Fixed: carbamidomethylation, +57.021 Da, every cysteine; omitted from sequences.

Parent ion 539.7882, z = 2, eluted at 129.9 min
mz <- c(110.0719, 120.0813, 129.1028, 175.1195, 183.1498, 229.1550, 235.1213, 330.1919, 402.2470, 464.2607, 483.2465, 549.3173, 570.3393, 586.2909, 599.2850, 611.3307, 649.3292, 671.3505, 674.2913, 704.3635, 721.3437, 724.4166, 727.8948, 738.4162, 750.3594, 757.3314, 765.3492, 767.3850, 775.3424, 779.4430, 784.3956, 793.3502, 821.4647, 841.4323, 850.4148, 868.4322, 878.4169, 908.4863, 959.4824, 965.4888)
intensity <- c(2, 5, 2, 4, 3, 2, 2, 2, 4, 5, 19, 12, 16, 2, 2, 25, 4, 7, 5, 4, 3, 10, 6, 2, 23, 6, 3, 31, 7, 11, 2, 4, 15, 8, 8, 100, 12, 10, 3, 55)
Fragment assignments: 175.1195 = y1 +R | 402.2470 = y3 +LN | 549.3173 = y4 +F | 767.3850 = y5 +W(+31.99) | 868.4322 = y6 +T | 965.4888 = y7 +P | 483.2465 = y7^2 | 750.3594 = y5-NH3 | 850.4148 = y6-H2O | 183.1498 = a2 | 120.0813 = imm F
Potential peptides:
#1 IPTW(+31.99)FLNR, probable
Mods: dioxidation on W4; Share of listed intensity explained: 59%; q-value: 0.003; Protein: 40S ribosomal protein S18, putative (BN1205_065930, B9PMB3); Residues: 81-88; Species: Toxoplasma gondii

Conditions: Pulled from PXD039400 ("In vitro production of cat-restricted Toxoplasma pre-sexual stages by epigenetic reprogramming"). Species in the dataset: Homo sapiens and Toxoplasma gondii RH. Experimental condition: strain: RH AP2XII-1 mAID / AP2XI-2 mAID; material: infected human foreskin fibroblast cells; genotype: AP2XII-1 and AP2XI-2 conditional double knockdown (auxin-inducible degron); treatment: indole-3-acetic acid (AP2 depletion); time: 48 h; medium: DMEM with 10% fetal bovine serum. Proteolysis: trypsin. Acquisition was done on Q Exactive HF.